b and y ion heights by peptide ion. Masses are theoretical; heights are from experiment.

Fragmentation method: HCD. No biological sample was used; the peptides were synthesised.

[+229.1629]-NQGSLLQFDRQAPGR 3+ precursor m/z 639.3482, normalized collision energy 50
	616.33 <100> (b4)
	175.12 <67> (y1)
	529.29 <62> (b3)
	344.21 <49> (b1)
	329.19 <42> (y3)
	729.41 <33> (b5)
	472.27 <32> (b2)
	528.29 <31> (y5)
	400.23 <26> (y4)
	342.70 <14> (y6++)
	684.39 <9> (y6)
	842.49 <9> (b6)
	232.14 <6> (y2)
	970.55 <3> (b7)
	165.10 <2> (y3++)
	694.88 <2> (b10++)
	1232.65 <2> (b9)
	694.38 <1> (y12++)

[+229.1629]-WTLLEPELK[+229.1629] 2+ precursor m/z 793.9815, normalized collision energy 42
	715.46 <100> (y4)
	517.30 <84> (b2)
	376.28 <71> (y1)
	416.25 <68> (b1)
	630.38 <64> (b3)
	489.36 <42> (y2)
	743.47 <37> (b4)
	872.51 <27> (b5)
	844.50 <18> (y5)
	586.36 <9> (y8++)
	618.40 <8> (y3)
	957.58 <7> (y6)
	1070.67 <4> (y7)
	1171.71 <4> (y8)
	1098.60 <3> (b7)
	969.56 <1> (b6)

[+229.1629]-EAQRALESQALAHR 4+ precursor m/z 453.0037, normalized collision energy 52
	175.12 <100> (y1)
	357.71 <62> (b4++)
	383.21 <51> (y3)
	312.18 <22> (y2)
	359.21 <22> (b1)
	430.25 <21> (b2)
	393.23 <19> (b5++)
	514.29 <17> (b7++)
	558.31 <14> (b3)
	156.59 <13> (y2++)
	496.30 <13> (y4)
	449.77 <12> (b6++)
	567.34 <8> (y5)
	557.81 <5> (b8++)
	192.11 <3> (y3++)
	621.84 <2> (b9++)
	714.41 <2> (b4)
	248.65 <1> (y4++)

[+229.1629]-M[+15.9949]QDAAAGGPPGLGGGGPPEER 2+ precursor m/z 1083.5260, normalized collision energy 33
	627.31 <100> (y5)
	620.29 <96> (b3)
	304.16 <81> (y2)
	175.12 <71> (y1)
	1219.61 <71> (y13)
	1546.76 <71> (y18)
	1333.65 <62> (y15)
	855.40 <55> (y9)
	947.45 <54> (b8)
	833.40 <46> (b6)
	1404.69 <43> (y16)
	377.21 <42> (b1)
	762.37 <41> (b5)
	1475.72 <36> (y17)
	691.33 <32> (b4)
	1276.63 <32> (y14)
	1025.50 <28> (y11)
	798.37 <26> (y8)
	1122.55 <26> (y12)
	684.33 <23> (y6)
	890.42 <17> (b7)
	741.35 <16> (y7)
	505.26 <12> (b2)
	530.26 <12> (y4)
	968.48 <12> (y10)
	1044.50 <9> (b9)
	1311.66 <9> (b12)
	1661.79 <9> (y19)
	1539.74 <7> (b16)
	1789.85 <6> (y20)
	1198.57 <4> (b11)

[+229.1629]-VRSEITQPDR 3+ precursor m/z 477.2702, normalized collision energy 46
	175.12 <100> (y1)
	351.21 <39> (b4++)
	387.20 <27> (y3)
	616.30 <19> (y5)
	329.24 <14> (b1)
	243.17 <13> (b2++)
	701.41 <8> (b4)
	290.15 <7> (y2)
	407.75 <7> (b5++)
	729.39 <7> (y6)
	458.28 <6> (b6++)
	945.46 <6> (y8)
	515.26 <5> (y4)
	522.31 <5> (b7++)
	286.69 <4> (b3++)
	915.55 <3> (b6)
	194.10 <2> (y3++)
	485.34 <2> (b2)

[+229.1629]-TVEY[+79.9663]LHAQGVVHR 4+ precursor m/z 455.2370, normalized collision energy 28
	654.81 <100> (b9++)
	411.25 <78> (y3)
	312.18 <53> (y2)
	430.29 <24> (b2)
	704.35 <23> (b10++)
	626.30 <20> (b8++)
	206.13 <18> (y3++)
	452.25 <18> (y8++)
	526.75 <18> (b6++)
	175.12 <17> (y1)
	331.22 <17> (b1)
	630.31 <16> (y10++)
	559.33 <14> (b3)
	562.27 <12> (b7++)
	567.34 <10> (y5)
	156.59 <9> (y2++)
	694.83 <6> (y11++)
	508.79 <5> (y9++)
	510.31 <5> (y4)
	802.36 <5> (b4)
	383.72 <4> (y7++)
	766.43 <4> (y7)
	915.44 <4> (b5)
	301.84 <3> (y8+++)
	255.66 <2> (y4++)
	284.17 <2> (y5++)
	339.53 <2> (y9+++)
	420.54 <2> (y10+++)
	753.88 <2> (b11++)
	348.20 <1> (y6++)
	496.58 <1> (y12+++)

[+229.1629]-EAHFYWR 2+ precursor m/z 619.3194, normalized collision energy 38
	567.31 <100> (b3)
	175.12 <78> (y1)
	714.38 <50> (b4)
	357.69 <45> (b4++)
	359.21 <43> (b1)
	430.25 <42> (b2)
	879.43 <36> (y6)
	877.44 <27> (b5)
	671.33 <19> (y4)
	361.20 <15> (y2)
	439.22 <15> (b5++)
	808.39 <13> (y5)
	524.26 <11> (y3)
	532.26 <7> (b6++)
	404.70 <3> (y5++)
	440.22 <2> (y6++)

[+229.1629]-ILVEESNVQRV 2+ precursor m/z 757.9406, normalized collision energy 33
	343.25 <100> (b1)
	1172.63 <83> (y10)
	456.34 <60> (b2)
	555.41 <44> (b3)
	699.40 <44> (b10++)
	1059.54 <42> (y9)
	684.45 <38> (b4)
	960.47 <38> (y8)
	702.39 <36> (y6)
	813.49 <33> (b5)
	1014.57 <33> (b7)
	831.43 <29> (y7)
	1113.64 <21> (b8)
	900.52 <13> (b6)
	402.25 <8> (y3)
	1241.69 <8> (b9)
	274.19 <5> (y2)
	501.31 <5> (y4)
	615.36 <5> (y5)

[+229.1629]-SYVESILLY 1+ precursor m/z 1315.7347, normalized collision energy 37
	795.41 <100> (b5)
	708.38 <77> (b4)
	480.27 <53> (b2)
	579.33 <38> (b3)
	317.20 <27> (b1)
	908.49 <26> (b6)
	1021.58 <14> (b7)
	1134.66 <1> (b8)

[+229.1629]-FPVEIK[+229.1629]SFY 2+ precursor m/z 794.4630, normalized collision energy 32
	1211.69 <100> (y8)
	377.24 <60> (b1)
	773.44 <15> (y4)
	703.93 <14> (b8++)
	1015.57 <14> (y6)
	630.39 <13> (b7++)
	886.52 <13> (y5)
	586.88 <12> (b6++)
	702.40 <12> (b4)
	815.49 <7> (b5)
	1114.63 <5> (y7)
	573.36 <4> (b3)
	606.35 <3> (y8++)
	474.29 <2> (b2)